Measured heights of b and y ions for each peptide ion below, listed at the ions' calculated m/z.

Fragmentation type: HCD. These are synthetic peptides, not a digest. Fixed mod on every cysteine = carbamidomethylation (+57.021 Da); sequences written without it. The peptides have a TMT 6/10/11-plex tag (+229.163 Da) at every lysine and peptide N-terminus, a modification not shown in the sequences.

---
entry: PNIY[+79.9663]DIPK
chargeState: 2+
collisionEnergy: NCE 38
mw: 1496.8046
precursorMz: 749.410
mzs: [376.276,441.266,473.328,554.350,586.413,701.440,797.380,912.407,944.469,1025.491,1057.553,1122.543]
intensities: [0.21,0.21,1.00,0.14,0.36,0.09,0.07,0.62,0.08,0.20,0.04,0.01]
assignment: ["y1","b2","y2","b3","y3","y4","b4","b5","y5","b6","y6","b7"]

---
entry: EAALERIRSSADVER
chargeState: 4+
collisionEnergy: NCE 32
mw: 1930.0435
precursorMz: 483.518
mzs: [175.119,304.162,359.213,390.238,396.886,403.230,430.250,501.287,510.281,516.775,518.257,524.953,543.304,586.318,589.294,614.371,676.326,743.414]
intensities: [0.37,0.11,0.05,0.11,0.16,0.32,0.16,0.47,1.00,0.11,0.21,0.11,0.11,0.63,0.05,0.11,0.05,0.05]
assignment: ["y1","y2","b1","b8^3+","y10^3+","y3","b2","b3","b12^3+","y9^2+","y4","y14^3+","b13^3+","b14^3+","y5","b4","y6","b5"]

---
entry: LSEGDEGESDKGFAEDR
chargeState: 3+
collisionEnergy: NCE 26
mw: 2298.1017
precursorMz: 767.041
mzs: [175.119,290.146,343.254,430.286,490.226,526.290,559.329,583.804,627.320,694.315,720.352,731.377,784.873,803.404,831.915,860.420,870.897,905.449,917.441,935.419,940.968,978.935,1005.489,1046.484,1051.573,1063.002,1248.543]
intensities: [0.66,0.53,0.19,0.06,0.02,1.00,0.13,0.04,0.25,0.06,0.26,0.58,0.72,0.11,0.06,0.13,0.11,0.09,0.04,0.04,0.06,0.19,0.40,0.11,0.02,0.55,0.26]
assignment: ["y1","y2","b1","b2","y4","y7^2+","b3","y8^2+","y9^2+","y6","y11^2+","b5","y12^2+","b11^2+","b12^2+","b6","y14^2+","b13^2+","b7","y15^2+","b14^2+","y16^2+","b15^2+","b8","y7","b16^2+","b10"]

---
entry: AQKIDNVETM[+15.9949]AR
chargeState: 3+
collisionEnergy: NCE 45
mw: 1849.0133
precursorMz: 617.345
mzs: [175.119,246.156,301.207,393.766,429.266,450.308,494.239,507.821,564.843,614.377,678.898,729.422,1014.635]
intensities: [1.00,0.18,0.35,0.25,0.40,0.12,0.02,0.79,0.75,0.22,0.14,0.05,0.02]
assignment: ["y1","y2","b1","b3^2+","b2","b4^2+","y4","b5^2+","b6^2+","b7^2+","b8^2+","b9^2+","b5"]

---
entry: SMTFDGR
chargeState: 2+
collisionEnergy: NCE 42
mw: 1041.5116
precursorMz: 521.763
mzs: [175.119,232.140,317.202,347.167,448.243,494.236,549.290,696.359,726.324,811.386]
intensities: [0.28,1.00,0.14,0.09,0.13,0.03,0.21,0.07,0.02,0.17]
assignment: ["y1","y2","b1","y3","b2","y4","b3","b4","y6","b5"]